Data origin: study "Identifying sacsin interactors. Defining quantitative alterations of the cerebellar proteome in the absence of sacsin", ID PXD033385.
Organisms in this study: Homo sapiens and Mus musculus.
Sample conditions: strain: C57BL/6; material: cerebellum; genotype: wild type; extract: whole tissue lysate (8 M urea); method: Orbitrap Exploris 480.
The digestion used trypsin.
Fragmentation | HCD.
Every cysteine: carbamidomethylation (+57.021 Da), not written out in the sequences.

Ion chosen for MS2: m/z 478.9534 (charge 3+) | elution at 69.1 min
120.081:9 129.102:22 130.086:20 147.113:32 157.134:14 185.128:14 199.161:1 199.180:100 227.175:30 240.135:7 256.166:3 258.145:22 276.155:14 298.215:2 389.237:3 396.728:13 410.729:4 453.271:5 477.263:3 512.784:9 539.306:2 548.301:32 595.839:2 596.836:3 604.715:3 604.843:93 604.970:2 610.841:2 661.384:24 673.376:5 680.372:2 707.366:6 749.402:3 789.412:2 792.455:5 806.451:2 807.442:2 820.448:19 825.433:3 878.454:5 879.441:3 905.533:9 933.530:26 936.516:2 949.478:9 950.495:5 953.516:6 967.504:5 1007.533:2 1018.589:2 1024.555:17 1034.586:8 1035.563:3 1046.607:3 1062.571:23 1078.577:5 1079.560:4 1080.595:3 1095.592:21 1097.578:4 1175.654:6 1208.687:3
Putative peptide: IILAAFRNFLEK
How sure: almost certain
Competing matches: -
PTMs: none
Chemical formula: C69H111N17O16
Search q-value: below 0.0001
Order taken from the database: R7-F9
Peaks accounted for: 147.11 is y(1) +K, 276.16 is y(2) +E, 389.24 is y(3) +L, 806.45 is y(6) +RNF, 953.52 is y(7) +F, 477.26 is y(7)²⁺, 1024.56 is y(8) +A, 512.78 is y(8)²⁺, 1095.59 is y(9) +A, 548.30 is y(9)²⁺, 1208.69 is y(10) +L, 604.84 is y(10)²⁺, 661.38 is y(11)²⁺ +I, 227.18 is b(2) +II, 1046.61 is b(9), 129.10 is y(1)-H2O, 130.09 is y(1)-NH3, 258.15 is y(2)-H2O, 1007.53 is y(8)-NH3, 595.84 is y(10)-H2O²⁺, 199.18 is a(2), 157.13 is int(LA-CO), 185.13 is int(LA), 256.17 is int(LAA), 120.08 is immonium F